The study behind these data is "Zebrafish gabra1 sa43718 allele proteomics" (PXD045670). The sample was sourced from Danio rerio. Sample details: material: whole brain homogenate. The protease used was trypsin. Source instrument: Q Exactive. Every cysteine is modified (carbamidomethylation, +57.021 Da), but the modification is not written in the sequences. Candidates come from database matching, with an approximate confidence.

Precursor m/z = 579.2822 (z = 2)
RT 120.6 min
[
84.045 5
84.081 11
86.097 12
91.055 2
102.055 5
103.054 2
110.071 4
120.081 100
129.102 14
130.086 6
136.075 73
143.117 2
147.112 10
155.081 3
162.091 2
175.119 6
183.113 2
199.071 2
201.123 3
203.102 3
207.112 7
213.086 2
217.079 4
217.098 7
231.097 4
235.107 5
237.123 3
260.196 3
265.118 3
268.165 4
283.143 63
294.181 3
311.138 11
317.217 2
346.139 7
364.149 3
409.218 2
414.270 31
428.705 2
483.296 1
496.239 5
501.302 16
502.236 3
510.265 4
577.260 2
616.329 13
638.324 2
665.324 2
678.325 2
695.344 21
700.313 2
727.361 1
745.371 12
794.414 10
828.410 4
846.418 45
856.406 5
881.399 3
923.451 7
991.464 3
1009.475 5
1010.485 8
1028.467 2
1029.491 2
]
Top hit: FSEVGQTSFR
ID confidence: high, 99%
Chemical formula: C51H76N14O17
Calculated mass: 1156.5513 Da
Share of listed intensity explained: 33%
Backbone bonds with an ion: 8 of 9
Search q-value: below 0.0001
Protein match: Collagen alpha-1(XII) chain (col12a1b, A0A8M6YUY1)
Residues: 1666-1675
Order not fixed by the main ion series: S8-F9
Explained peaks:
120.08,F immonium
695.34,y6
794.41,y7
1010.49,y9
346.14,b3-H2O
207.11,a2
923.45,y8
217.10,b2-H2O
175.12,y1
84.05,E-H2O immonium
102.06,E immonium
235.11,b2
510.27,y4
364.15,b3
638.32,y5
678.33,y6-NH3
409.22,y3
Likely co-fragmented peptide: FYTEDSPGLK/2 at m/z 578.78, with y1 147.11, y2 260.20, b2 311.14, y3 317.22, y4 414.27, y5 501.30, y6 616.33, y7 745.37, y8 846.42, y9 1009.48